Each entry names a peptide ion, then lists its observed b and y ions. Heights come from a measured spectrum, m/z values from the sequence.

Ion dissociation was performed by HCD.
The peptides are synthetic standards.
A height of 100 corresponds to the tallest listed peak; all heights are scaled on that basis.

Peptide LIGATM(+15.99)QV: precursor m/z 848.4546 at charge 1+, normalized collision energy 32
735.371  12 <y7>
731.376  13 <b7>
622.286  19 <y6>
603.317  13 <b6>
565.265  5 <y5>
494.228  46 <y4>
456.282  17 <b5>
393.180  100 <y3>
355.234  13 <b4>
284.197  31 <b3>
246.145  69 <y2>
227.175  21 <b2>

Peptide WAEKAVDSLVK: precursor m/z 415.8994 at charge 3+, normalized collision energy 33
887.426  2 <b8>
859.525  15 <y8>
731.430  60 <y7>
660.393  38 <y6>
586.298  3 <b5>
561.324  68 <y5>
530.306  24 <y10^2+>
515.261  3 <b4>
494.787  5 <y9^2+>
446.297  49 <y4>
430.266  36 <y8^2+>
359.265  14 <y3>
330.700  1 <y6^2+>
258.124  7 <b2>
246.181  67 <y2>
223.652  1 <y4^2+>
147.113  100 <y1>

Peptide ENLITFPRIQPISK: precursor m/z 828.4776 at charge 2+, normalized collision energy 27
1509.842  11 <b13>
1422.810  32 <b12>
1412.862  5 <y12>
1299.778  31 <y11>
1212.674  60 <b10>
1186.694  100 <y10>
1085.647  32 <y9>
1084.615  7 <b9>
971.531  2 <b8>
938.578  53 <y8>
841.525  3 <y7>
763.956  15 <y13^2+>
755.425  3 <b13^2+>
718.377  5 <b6>
711.909  3 <b12^2+>
706.935  24 <y12^2+>
685.424  2 <y6>
655.367  5 <b11^2+>
650.393  22 <y11^2+>
606.840  4 <b10^2+>
593.851  11 <y10^2+>
571.309  9 <b5>
543.327  4 <y9^2+>
470.261  16 <b4>
444.282  65 <y4>
357.177  79 <b3>
347.229  2 <y3>
244.093  43 <b2>
234.145  49 <y2>
147.113  11 <y1>

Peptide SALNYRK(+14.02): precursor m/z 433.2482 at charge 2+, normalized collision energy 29
778.457  5 <y6>
707.420  85 <y5>
705.368  5 <b6>
594.336  79 <y4>
480.293  22 <y3>
389.732  63 <y6^2+>
354.214  100 <y5^2+>
317.230  2 <y2>
297.672  9 <y4^2+>
272.160  9 <b3>
161.128  18 <y1>
159.076  52 <b2>

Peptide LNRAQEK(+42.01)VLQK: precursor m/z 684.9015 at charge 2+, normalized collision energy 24
1222.690  57 <b10>
1094.632  100 <b9>
985.568  4 <y8>
981.548  76 <b8>
882.479  32 <b7>
786.472  4 <y6>
712.374  27 <b6>
657.429  22 <y5>
611.849  33 <b10^2+>
583.331  11 <b5>
547.819  33 <b9^2+>
491.277  50 <b8^2+>
487.324  13 <y4>
455.272  8 <b4>
441.743  25 <b7^2+>
388.255  49 <y3>
384.235  3 <b3>
275.171  47 <y2>
147.113  35 <y1>

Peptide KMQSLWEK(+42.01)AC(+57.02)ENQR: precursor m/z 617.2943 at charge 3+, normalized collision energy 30
1144.582  7 <b9>
1076.479  12 <y8>
1073.545  9 <b8>
947.436  31 <y7>
903.439  23 <b7>
777.331  100 <y6>
774.397  26 <b6>
706.294  94 <y5>
631.783  2 <y9^2+>
588.317  27 <b5>
546.263  38 <y4>
537.276  12 <b8^2+>
475.233  2 <b4>
474.222  16 <y7^2+>
417.220  27 <y3>
388.201  9 <b3>
353.650  22 <y5^2+>
303.178  8 <y2>
175.119  11 <y1>

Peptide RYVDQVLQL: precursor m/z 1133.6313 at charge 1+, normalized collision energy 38
1002.537  5 <b8>
874.478  12 <b7>
761.394  4 <b6>
662.326  8 <b5>
534.267  100 <b4>
419.240  12 <b3>
320.172  4 <b2>

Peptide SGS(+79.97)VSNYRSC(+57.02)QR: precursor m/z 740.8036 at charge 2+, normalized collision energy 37
1070.480  8 <y8>
585.278  88 <y9^2+>
550.240  100 <y4>
535.743  67 <y8^2+>
492.227  20 <y7^2+>
463.208  22 <y3>
435.206  36 <y6^2+>
303.178  17 <y2>
175.119  95 <y1>
145.061  11 <b2>